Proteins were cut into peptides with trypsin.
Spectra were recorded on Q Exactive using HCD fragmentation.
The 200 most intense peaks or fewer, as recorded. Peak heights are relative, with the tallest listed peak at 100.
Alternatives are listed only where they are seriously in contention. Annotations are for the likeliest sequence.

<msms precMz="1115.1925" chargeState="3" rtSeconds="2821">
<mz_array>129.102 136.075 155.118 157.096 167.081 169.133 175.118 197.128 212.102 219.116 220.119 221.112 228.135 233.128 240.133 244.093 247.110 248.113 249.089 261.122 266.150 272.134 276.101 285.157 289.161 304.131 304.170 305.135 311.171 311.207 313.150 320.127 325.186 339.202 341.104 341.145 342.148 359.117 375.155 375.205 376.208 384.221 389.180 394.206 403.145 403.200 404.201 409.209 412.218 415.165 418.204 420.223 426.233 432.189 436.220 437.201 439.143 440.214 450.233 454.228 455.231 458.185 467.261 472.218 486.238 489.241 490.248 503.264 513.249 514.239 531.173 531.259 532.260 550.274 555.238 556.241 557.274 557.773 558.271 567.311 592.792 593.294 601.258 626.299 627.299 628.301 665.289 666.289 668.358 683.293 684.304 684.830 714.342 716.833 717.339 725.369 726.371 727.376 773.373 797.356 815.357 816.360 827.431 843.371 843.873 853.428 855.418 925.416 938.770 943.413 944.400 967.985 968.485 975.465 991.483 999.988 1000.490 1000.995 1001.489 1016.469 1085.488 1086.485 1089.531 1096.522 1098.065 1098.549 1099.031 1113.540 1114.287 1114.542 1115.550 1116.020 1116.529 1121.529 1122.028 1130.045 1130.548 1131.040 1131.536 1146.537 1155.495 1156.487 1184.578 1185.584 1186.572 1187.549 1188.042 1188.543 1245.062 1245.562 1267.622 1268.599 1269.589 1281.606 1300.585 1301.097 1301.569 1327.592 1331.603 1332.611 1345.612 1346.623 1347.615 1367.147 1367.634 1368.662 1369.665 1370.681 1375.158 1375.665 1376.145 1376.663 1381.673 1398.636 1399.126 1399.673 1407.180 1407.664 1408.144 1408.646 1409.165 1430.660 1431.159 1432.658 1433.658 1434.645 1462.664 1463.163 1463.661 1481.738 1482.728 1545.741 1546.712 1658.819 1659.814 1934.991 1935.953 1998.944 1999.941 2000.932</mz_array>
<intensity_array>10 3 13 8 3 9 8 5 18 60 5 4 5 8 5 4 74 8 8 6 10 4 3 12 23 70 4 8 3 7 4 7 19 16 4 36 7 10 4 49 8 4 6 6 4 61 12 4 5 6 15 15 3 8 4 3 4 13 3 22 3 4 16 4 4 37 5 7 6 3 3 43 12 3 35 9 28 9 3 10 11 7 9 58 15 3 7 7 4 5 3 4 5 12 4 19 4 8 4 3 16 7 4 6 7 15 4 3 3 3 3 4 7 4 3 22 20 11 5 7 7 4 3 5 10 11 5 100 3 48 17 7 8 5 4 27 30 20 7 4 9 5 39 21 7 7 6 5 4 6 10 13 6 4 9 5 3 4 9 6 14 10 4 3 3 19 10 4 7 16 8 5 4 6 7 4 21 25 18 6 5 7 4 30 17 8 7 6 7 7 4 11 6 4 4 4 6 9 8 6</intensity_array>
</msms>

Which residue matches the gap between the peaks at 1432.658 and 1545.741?
The difference is 113.083, which corresponds to leucine or isoleucine (L/I), residue mass 113.084.

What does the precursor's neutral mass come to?
Subtract 1.00728 from the m/z and multiply the result by 3: 3342.556 Da.

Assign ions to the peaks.
mz,ion
175.118,y1 +R
289.161,y2 +N
418.204,y3 +E
489.241,y4 +A
626.299,y5 +H
725.369,y6 +V
853.428,y7 +Q
1113.540,y9 +PY
557.274,y9++
1184.578,y10 +A
592.792,y10++
1331.603,y11 +M[Oxidation]
1432.658,y12 +T
716.833,y12++
1545.741,y13 +I
773.373,y13++
1658.819,y14 +L
999.988,y17++ +PNE
1130.045,y19++ +PY
1187.549,y20++ +D
1245.062,y21++ +D
247.110,b2 +M[Oxidation]V
304.131,b3 +G
403.200,b4 +V
531.259,b5 +Q
727.376,b7 +PV
1085.488,b10 +QDD
1345.612,b12 +PY
272.134,y2-NH3
472.218,y4-NH3
1096.522,y9-NH3
1267.622,y11-CH4SO
1368.662,y12-CH4SO
684.830,y12-CH4SO++
1481.738,y13-CH4SO
967.985,y17-CH4SO++
991.483,y17-NH3++
1121.529,y19-NH3++
1300.585,y22-NH3++
1398.636,y24-NH3++
1462.664,y25-NH3++
240.133,b3-CH4SO
339.202,b4-CH4SO
467.261,b5-CH4SO
513.249,b5-H2O
1281.606,b12-CH4SO
1327.592,b12-H2O
219.116,a2
375.205,a4
503.264,a5
129.102,internal-VG-CO
157.096,internal-VG
169.133,internal-PV-CO
197.128,internal-PV
212.102,internal-PN
228.135,internal-VQ
233.128,internal-PY-CO
244.093,internal-QD
249.089,internal-TM[Oxidation]
261.122,internal-PY
285.157,internal-GVQ
320.127,internal-TM[Oxidation]A
325.186,internal-VQP
341.145,internal-PNE
359.117,internal-QDD
384.221,internal-VGVQ
389.180,internal-PYQ
440.214,internal-PVQD
454.228,internal-PNEL
458.185,internal-VQDD
555.238,internal-PVQDD
567.311,internal-PNELI
601.258,internal-PYPNE
668.358,internal-PNELIT
714.342,internal-PYPNEL
136.075,Y immonium
220.119,a2 isotope
248.113,b2 isotope
305.135,b3 isotope
342.148,internal-PNE isotope
376.208,a4 isotope
404.201,b4 isotope
455.231,internal-PNEL isotope
490.248,y4 isotope
532.260,b5 isotope
556.241,internal-PVQDD isotope
557.773,y9++ isotope
558.271,y9++ 2nd isotope
593.294,y10++ isotope
627.299,y5 isotope
628.301,y5 2nd isotope
717.339,y12++ isotope
726.371,y6 isotope
968.485,y17-CH4SO++ isotope
1000.490,y17++ isotope
1000.995,y17++ 2nd isotope
1001.489,y17++ 3rd isotope
1086.485,b10 isotope
1114.542,y9 isotope
1115.550,y9 2nd isotope
1122.028,y19-NH3++ isotope
1130.548,y19++ isotope
1131.040,y19++ 2nd isotope
1131.536,y19++ 3rd isotope
1185.584,y10 isotope
1188.042,y20++ isotope
1188.543,y20++ 2nd isotope
1245.562,y21++ isotope
1301.097,y22-NH3++ isotope
1332.611,y11 isotope
1346.623,b12 isotope
1347.615,b12 2nd isotope
1369.665,y12-CH4SO isotope
1399.126,y24-NH3++ isotope
1433.658,y12 isotope
1463.163,y25-NH3++ isotope
1463.661,y25-NH3++ 2nd isotope
1659.814,y14 isotope

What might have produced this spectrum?
M[Oxidation]VGVQPVQDDPYPNELITM[Oxidation]APYQVHAENR, probability 0.99

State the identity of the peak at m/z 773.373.
Ion y13++ is the peak at m/z 773.373: the last 13 residues (ITMAPYQVHAENR), charge 2+.

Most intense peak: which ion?
The signal at m/z 1113.540 is annotated y9: the last 9 residues (PYQVHAENR), charge 1+.

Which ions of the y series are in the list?
y1, y2, y3, y4, y5, y6, y7, y9, y10, y11, y12, y13, y14, y17, y19, y20 and y21.